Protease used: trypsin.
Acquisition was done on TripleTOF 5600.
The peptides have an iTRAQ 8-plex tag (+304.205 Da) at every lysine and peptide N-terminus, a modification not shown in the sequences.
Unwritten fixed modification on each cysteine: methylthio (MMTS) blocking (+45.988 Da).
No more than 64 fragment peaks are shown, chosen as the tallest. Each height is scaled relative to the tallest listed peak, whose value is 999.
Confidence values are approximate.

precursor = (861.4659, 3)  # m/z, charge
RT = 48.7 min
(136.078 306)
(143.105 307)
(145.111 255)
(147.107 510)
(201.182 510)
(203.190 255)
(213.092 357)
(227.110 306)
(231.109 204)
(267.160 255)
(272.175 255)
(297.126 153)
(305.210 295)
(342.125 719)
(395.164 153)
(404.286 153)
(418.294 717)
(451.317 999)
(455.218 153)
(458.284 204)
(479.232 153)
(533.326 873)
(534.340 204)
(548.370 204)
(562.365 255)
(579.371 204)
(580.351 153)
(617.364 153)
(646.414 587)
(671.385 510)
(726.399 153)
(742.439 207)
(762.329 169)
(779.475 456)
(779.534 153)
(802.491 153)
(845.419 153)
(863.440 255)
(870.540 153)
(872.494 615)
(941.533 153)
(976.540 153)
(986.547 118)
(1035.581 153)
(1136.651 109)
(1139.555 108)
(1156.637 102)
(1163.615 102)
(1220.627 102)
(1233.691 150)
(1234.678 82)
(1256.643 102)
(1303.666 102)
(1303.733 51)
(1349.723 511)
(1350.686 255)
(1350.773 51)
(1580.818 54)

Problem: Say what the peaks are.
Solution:
- y1, 451.32
- y2, 579.37
- y7, 1136.65
- y8, 1233.69
- y8++, 617.36
- b1, 418.29
- b2, 533.33
- b3, 646.41
- b5, 872.49
- b6, 1035.58
- b7, 1163.62
- b8, 1220.63
- int EPD, 342.13
- imm Y, 136.08
- intact tag, 305.21

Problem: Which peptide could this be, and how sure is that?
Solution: IDLPEYQGEPDEISIQK
How sure: 0.99

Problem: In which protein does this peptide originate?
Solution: Inosine triphosphate pyrophosphatase (ITPA, Q9BY32), residues 40 to 56.

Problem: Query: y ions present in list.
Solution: y1, y2, y7 and y8.